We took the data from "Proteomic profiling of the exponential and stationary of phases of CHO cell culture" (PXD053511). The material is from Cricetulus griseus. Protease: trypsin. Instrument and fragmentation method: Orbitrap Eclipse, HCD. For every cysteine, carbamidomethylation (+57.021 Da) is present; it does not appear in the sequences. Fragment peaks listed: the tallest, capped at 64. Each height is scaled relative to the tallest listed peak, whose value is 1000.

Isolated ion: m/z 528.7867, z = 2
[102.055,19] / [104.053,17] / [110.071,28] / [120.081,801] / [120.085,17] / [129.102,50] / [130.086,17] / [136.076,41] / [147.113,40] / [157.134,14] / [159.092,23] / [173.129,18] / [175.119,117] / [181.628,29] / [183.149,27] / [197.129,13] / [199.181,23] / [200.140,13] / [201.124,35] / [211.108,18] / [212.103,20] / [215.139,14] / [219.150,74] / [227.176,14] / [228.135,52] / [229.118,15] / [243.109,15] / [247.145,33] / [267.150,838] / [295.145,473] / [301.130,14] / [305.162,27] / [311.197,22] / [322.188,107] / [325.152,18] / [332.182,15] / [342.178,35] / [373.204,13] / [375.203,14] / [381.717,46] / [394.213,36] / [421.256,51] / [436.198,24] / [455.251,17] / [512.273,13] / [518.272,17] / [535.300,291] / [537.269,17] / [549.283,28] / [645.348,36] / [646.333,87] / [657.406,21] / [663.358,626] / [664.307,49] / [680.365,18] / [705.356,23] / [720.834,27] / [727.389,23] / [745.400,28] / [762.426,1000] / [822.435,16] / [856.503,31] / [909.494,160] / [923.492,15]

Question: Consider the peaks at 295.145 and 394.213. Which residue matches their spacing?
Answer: The interval measures 99.068 and matches valine (V), residue mass 99.068.

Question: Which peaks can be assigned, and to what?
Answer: 175.12 = y1 | 322.19 = y2 | 421.26 = y3 | 535.30 = y4 | 663.36 = y5 | 332.18 = y5^2 | 762.43 = y6 | 381.72 = y6^2 | 909.49 = y7 | 455.25 = y7^2 | 295.15 = b2 | 394.21 = b3 | 305.16 = y2-17 | 518.27 = y4-17 | 646.33 = y5-17 | 745.40 = y6-17 | 373.20 = y6-17^2 | 267.15 = a2 | 200.14 = internal VQ-28 | 219.15 = internal FV-28 | 228.14 = internal VQ | 243.11 = internal QN | 247.15 = internal FV | 342.18 = internal VQN | 375.20 = internal FVQ | 120.08 = imm. F

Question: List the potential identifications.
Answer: FFVQNVFR (0.99)

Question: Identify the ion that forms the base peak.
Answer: mz=762.426; ion=y6; description=the last 6 residues (VQNVFR), charge 1+

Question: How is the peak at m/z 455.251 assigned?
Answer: The peak at m/z 455.251 comes from y7^2, that is, the last 7 residues (FVQNVFR), charge 2+.

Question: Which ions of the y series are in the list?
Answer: y1, y2, y3, y4, y5, y6 and y7.